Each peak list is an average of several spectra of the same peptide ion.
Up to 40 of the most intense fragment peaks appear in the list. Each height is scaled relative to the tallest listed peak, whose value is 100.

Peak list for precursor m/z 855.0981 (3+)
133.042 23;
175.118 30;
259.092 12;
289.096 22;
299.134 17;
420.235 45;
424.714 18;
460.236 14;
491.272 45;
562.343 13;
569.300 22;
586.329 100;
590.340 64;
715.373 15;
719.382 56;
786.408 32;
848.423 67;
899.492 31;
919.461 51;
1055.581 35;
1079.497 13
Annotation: 133.042 -> imm C(cam); 175.118 -> y1; 259.092 -> int(EE); 289.096 -> int(C(+57.02)Q); 299.134 -> int(PGGS); 420.235 -> b1; 491.272 -> b2; 562.343 -> a3; 569.300 -> y6-NH3; 586.329 -> y6; 590.340 -> b3; 715.373 -> y7; 719.382 -> b4; 786.408 -> y8; 848.423 -> b5; 899.492 -> y9; 919.461 -> b6; 1055.581 -> y11; 1079.497 -> b7
Top hit: (+304.21)-DAVEEAC(+57.02)QMGIGVIAEPGGSIR (prob. 99%)
Chemical formula: C100[13C]7H179N30[15N]O37S2
Theoretical neutral mass: 2562.2725 Da
Intensity explained: 96%
Bonds covered: 13 of 21
Order not fixed by the main ion series: Q8-I11, G12-V13, P17-I21

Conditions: Origin (species): Arabidopsis thaliana. Precursors were fragmented using HCD.